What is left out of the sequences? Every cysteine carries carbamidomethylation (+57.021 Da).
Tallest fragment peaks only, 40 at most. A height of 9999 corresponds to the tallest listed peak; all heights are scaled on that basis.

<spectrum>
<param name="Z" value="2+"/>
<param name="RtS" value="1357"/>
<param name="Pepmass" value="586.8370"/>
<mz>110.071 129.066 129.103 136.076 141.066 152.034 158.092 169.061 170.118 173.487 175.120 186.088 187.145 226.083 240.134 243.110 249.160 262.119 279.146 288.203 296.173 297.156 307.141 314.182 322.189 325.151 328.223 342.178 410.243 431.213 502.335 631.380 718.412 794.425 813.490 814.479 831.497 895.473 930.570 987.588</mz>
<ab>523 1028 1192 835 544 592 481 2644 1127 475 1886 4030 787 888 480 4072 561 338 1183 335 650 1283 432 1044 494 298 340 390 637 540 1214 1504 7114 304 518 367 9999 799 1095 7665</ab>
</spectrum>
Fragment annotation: y(6) (831.497); y(8) (987.588); y(5) (718.412); b(3) (243.110); b(2) (186.088); b(2)-NH3 (169.061); y(1) (175.120); y(4) (631.380); y(3) (502.335); y(7) (930.570); a(4) (314.182); b(3)-NH3 (226.083); int(SEK[hydroxyisobutyryl]) (431.213); y(6)-H2O (813.490); a(2) (158.092); b(4) (342.178); int(K[hydroxyisobutyryl]L) (328.223); y(2) (288.203); b(4)-NH3 (325.151)
Best hit: GQGVLSEK[hydroxyisobutyryl]LR
How sure: 90%
Mods: hydroxyisobutyrylation on K8
Elemental formula: C50H89N15O17
Monoisotopic mass: 1171.6561 Da
Mass error: +2.9 ppm
Bonds covered: 8 of 9
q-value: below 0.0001
Source protein: Receptor expression-enhancing protein 2 (Reep2, Q8VCD6)
Position in protein: 140-149
Taxon: Mus musculus
Measured neutral mass: 1171.659 Da
Order not shown by the fragments: G1-Q2

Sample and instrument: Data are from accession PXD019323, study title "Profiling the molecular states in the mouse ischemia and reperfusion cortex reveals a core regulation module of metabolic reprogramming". Organism(s): Mus musculus. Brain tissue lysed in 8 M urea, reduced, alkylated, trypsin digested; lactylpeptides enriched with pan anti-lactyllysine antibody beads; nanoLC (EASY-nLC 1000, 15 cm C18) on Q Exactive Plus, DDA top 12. The digesting enzyme was trypsin. Acquisition: HCD on Q Exactive Plus.